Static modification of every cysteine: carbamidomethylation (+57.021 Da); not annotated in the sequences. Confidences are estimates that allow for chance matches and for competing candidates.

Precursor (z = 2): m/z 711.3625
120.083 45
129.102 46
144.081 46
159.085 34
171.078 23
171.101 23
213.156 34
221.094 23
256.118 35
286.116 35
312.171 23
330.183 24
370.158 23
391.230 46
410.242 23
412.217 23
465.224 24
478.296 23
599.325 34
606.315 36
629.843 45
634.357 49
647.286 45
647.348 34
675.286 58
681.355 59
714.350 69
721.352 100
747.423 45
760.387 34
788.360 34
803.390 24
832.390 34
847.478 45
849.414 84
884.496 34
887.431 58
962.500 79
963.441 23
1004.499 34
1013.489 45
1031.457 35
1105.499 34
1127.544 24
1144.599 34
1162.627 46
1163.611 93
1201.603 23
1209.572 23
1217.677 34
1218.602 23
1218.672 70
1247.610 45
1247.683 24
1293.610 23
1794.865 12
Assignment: YGGPYHIVGSPFK
Match probability: 0.99
Monoisotopic mass: 1420.7139 Da
Mass error: -2.5 ppm
Peak identities: 120.083 is imm F | 129.102 is y1-18 | 221.094 is b2 | 391.230 is y3 | 629.843 is y12(2+) | 634.357 is y6 | 647.286 is a6 | 675.286 is b6 | 788.360 is b7 | 884.496 is y8 | 887.431 is b8 | 1013.489 is b10-18 | 1144.599 is y10

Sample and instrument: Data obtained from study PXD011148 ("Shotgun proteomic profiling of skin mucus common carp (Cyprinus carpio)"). This one is from Cyprinus carpio. The study examines how common carp skin mucus proteins change after exposure to the ciliate parasite Ichthyophthirius multifiliis. Fish were exposed by cohabitation with naturally infected gourami, and their skin mucus was sampled at 1 and 9 days post-exposure, alongside non-exposed controls (3 fish per group). Conditions of this sample: material: skin mucus; treatment: non-exposed control; group: non-exposed control. The sample was digested using trypsin. Spectra from TripleTOF 5600.